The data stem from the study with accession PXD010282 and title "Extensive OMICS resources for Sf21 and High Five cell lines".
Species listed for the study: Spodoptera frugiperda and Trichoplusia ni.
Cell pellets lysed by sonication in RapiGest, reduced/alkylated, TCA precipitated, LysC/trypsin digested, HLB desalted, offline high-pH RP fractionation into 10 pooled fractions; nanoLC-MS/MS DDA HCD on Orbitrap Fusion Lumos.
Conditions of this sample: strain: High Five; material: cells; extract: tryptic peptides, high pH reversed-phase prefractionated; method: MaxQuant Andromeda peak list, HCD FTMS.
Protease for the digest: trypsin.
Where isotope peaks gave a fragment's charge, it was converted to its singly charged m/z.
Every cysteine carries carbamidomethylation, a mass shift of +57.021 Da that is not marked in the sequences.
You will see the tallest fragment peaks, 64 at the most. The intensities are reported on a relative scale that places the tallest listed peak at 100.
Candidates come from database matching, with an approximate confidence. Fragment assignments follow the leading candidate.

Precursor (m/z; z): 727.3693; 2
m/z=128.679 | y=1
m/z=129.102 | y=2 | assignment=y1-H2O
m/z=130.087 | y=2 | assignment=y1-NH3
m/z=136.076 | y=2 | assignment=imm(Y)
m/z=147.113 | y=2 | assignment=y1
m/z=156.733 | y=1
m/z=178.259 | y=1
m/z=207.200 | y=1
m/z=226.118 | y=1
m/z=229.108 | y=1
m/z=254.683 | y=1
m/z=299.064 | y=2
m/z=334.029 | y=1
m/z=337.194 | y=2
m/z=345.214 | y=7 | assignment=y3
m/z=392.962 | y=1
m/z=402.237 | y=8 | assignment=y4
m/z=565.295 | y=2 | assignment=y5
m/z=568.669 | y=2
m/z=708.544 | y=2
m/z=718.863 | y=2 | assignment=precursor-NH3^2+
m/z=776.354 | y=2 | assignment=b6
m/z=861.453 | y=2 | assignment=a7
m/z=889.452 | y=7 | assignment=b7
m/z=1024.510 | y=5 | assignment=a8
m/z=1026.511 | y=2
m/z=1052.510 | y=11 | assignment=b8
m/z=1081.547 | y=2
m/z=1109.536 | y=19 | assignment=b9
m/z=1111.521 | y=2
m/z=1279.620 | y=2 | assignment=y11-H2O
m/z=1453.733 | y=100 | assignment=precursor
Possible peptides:
1) REPEYTLYGPTK: 0.90
Modified residues: none; Molecular formula: C66H100N16O21; Monoisotopic mass: 1452.7249 Da; Backbone bonds with an ion: 5 of 11; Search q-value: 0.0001; Protein match: BOS complex subunit NCLN (LOC113502579, A0A7E5WIN3); Protein's organism: Trichoplusia ni; Stretches of unproven order: R1-T6, P10-T11